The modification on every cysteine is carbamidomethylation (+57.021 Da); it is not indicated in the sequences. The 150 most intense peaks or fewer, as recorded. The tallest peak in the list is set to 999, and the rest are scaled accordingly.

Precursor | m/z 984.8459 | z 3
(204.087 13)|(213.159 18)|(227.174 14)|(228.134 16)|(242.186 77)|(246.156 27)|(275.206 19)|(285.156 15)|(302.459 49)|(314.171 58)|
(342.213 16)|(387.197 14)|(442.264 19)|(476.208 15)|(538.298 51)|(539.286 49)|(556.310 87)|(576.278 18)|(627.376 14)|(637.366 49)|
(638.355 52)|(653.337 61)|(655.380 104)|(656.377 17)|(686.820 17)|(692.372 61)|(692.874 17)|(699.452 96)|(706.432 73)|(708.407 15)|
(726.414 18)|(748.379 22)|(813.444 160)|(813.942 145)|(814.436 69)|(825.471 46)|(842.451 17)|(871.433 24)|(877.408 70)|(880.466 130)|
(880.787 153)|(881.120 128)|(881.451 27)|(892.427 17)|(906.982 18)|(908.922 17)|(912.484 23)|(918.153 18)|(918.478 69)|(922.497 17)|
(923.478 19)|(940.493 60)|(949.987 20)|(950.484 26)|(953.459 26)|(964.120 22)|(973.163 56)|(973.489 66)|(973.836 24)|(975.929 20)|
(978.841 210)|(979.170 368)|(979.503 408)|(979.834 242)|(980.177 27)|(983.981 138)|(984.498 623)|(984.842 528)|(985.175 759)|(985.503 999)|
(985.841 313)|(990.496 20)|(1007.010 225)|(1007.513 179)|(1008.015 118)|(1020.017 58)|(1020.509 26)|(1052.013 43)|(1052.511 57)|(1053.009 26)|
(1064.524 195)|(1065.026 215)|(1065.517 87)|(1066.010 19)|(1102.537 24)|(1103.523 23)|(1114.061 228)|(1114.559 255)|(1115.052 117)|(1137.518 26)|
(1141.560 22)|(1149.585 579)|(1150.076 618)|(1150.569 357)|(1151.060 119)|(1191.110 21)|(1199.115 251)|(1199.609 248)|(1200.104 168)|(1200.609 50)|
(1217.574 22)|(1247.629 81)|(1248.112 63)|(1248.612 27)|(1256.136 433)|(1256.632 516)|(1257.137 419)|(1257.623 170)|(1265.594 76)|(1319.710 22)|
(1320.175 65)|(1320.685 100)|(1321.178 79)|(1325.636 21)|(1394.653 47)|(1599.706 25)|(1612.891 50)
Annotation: 985.503 -> p+++ iso2; 985.175 -> p+++ iso1; 1149.585 -> y20++; 984.842 -> p+++; 1256.632 -> y22++ iso1; 1256.136 -> y22++; 1257.137 -> y22++ iso2; 979.503 -> p-H2O+++ iso2; 979.170 -> p-H2O+++ iso1; 985.841 -> p+++ iso3; 1114.559 -> y19++ iso1; 1199.115 -> y21++; 1199.609 -> y21++ iso1; 979.834 -> p-H2O+++ iso3; 1114.061 -> y19++; 1007.010 -> y17++; 1065.026 -> y18++ iso1; 978.841 -> p-H2O+++; 1064.524 -> y18++; 1007.513 -> y17++ iso1; 1200.104 -> y21++ iso2; 813.444 -> y13++; 813.942 -> y13++ iso1; 1008.015 -> y17++ iso2; 1115.052 -> y19++ iso2; 655.380 -> b6+; 1320.685 -> y23++ iso1; 699.452 -> y6+; 556.310 -> b5+; 1247.629 -> y22-NH3++; 1321.178 -> y23++ iso2; 242.186 -> LK internal; 1320.175 -> y23++; 692.372 -> y11++; 940.493 -> b9+; 314.171 -> b3+; 638.355 -> b6-NH3+; 538.298 -> b5-H2O+; 1200.609 -> y21++ iso3; 637.366 -> b6-H2O+; 539.286 -> b5-NH3+; 825.471 -> b8+; 246.156 -> y2+; 950.484 -> y16++ iso1; 748.379 -> y12-NH3++; 949.987 -> y16++; 923.478 -> b9-NH3+; 442.264 -> b4+; 918.153 -> y24+++; 726.414 -> b7+; 692.874 -> y11++ iso1; 922.497 -> b9-H2O+; 228.134 -> LN internal; 342.213 -> y3-NH3+; 285.156 -> NVA internal; 708.407 -> b7-H2O+; 227.174 -> LL internal
Best hit: EALKNVAVDNSADLEHFREDLLNIAR
Match confidence: highly likely, 90%
Elemental formula: C127H206N38O43
Monoisotopic mass: 2951.5101 Da
Explained intensity: 70%
Backbone bonds with an ion: 13 of 25
Protein match: T-complex protein 1 subunit beta (A0A7M7LNN9)
Position in protein: 138-163
Protein's organism: Nasonia vitripennis
Observed mass: 2951.516 Da

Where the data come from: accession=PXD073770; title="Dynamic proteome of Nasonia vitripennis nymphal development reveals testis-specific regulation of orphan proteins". This one is from Nasonia vitripennis. The digestion used trypsin. The data come from Q Exactive HF.